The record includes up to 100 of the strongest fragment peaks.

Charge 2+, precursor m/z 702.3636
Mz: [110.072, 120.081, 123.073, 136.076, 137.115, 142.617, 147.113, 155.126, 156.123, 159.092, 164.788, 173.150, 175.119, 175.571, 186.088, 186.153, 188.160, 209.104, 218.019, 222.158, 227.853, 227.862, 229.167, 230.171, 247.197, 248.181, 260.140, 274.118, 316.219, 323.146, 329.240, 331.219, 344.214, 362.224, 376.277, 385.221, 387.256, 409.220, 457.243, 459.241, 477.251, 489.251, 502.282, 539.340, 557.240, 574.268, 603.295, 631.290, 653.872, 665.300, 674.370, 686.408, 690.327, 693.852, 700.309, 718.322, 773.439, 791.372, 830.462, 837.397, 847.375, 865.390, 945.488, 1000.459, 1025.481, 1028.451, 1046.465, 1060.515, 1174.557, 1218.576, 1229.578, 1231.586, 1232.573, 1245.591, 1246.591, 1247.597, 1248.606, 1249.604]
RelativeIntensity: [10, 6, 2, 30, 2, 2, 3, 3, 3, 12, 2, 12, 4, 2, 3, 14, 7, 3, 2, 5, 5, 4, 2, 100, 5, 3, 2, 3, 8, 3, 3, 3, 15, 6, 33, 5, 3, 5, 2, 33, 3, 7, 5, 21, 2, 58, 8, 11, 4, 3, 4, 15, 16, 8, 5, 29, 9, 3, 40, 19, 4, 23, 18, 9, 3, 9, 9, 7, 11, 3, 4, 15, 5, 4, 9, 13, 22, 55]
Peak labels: 376.277 -> y_1; 539.340 -> y_2; 686.408 -> y_3; 773.439 -> y_4; 830.462 -> y_5; 945.488 -> y_6; 1060.515 -> y_7; 344.214 -> b_1; 459.241 -> b_2; 574.268 -> b_3; 631.290 -> b_4; 718.322 -> b_5; 865.390 -> b_6; 1028.451 -> b_7; 557.240 -> b_3-NH3; 700.309 -> b_5-H2O; 847.375 -> b_6-H2O; 316.219 -> a_1; 603.295 -> a_4; 690.327 -> a_5; 837.397 -> a_6; 1000.459 -> a_7; 693.852 -> precursor-NH3 2+; 120.081 -> immonium F; 136.076 -> immonium Y; 230.171 -> whole tag
Proposed peptide: [TMT6plex]-NDDGSFYK[TMT6plex] (0.99)
Mods: a TMT 6/10/11-plex tag on the N-terminus and a TMT 6/10/11-plex tag on K8
Formula: C57[13C]8H96N12[15N]2O20
Calculated mass: 1402.7134 Da
Precursor error: -0.6 ppm
Bonds covered: 7 of 7
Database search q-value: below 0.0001
Protein's organism: Drosophila melanogaster
Precursor neutral mass: 1402.713 Da
Residues the ladder does not order: none

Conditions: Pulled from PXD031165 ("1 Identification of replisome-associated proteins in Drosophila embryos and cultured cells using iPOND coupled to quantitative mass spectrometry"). Source species: Drosophila melanogaster. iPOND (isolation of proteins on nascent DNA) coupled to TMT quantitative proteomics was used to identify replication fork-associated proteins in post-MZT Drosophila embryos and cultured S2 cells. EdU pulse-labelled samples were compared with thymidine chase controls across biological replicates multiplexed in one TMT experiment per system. EdU pulse (about 10 min) or thymidine chase (30 min), formaldehyde fixation, click biotinylation, streptavidin capture; trypsin digestion, TMT10plex labelling, MudPIT LC-MS/MS on Exploris 480 (embryos) or Q Exactive HF (S2 cells), Proteome Discoverer search results. Protein digestion was performed with trypsin. Fragmented using HCD.